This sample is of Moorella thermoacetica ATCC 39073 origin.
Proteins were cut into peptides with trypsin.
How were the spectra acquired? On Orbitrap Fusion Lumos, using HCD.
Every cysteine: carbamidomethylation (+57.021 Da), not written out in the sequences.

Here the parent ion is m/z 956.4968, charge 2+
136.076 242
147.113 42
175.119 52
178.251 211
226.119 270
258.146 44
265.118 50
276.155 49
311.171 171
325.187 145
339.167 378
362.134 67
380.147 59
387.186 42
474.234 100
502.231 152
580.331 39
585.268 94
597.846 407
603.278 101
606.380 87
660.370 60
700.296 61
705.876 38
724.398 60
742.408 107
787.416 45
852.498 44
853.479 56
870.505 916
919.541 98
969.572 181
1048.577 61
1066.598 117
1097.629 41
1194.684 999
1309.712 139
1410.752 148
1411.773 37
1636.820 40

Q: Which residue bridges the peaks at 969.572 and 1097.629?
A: The spacing comes out at 128.057. That corresponds to glutamine (Q), residue mass 128.059.

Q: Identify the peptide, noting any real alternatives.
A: [Gln->pyro-Glu]-QNLYTDPQVPIRVEEK
Confidence: very strong

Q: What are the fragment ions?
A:
y1 +K: 147.113
y2 +E: 276.155
y5 +RVE: 660.370
y7 +PI: 870.505
y8 +V: 969.572
y9 +Q: 1097.629
y10 +P: 1194.684
y10²⁺: 597.846
y11 +D: 1309.712
y12 +T: 1410.752
y12²⁺: 705.876
y13²⁺ +Y: 787.416
b3 +[Gln->pyro-Glu]-QNL: 339.167
b4 +Y: 502.231
b5 +T: 603.278
b14: 1636.820
y2-H2O: 258.146
y3-H2O: 387.186
y7-H2O: 852.498
y7-NH3: 853.479
b5-H2O: 585.268
b6-H2O: 700.296
a3: 311.171
a4: 474.234
internal PQ: 226.119
internal YT: 265.118
internal PQV: 325.187
internal YTD-H2O: 362.134
internal YTD: 380.147
internal PIRVEE: 724.398
imm Y: 136.076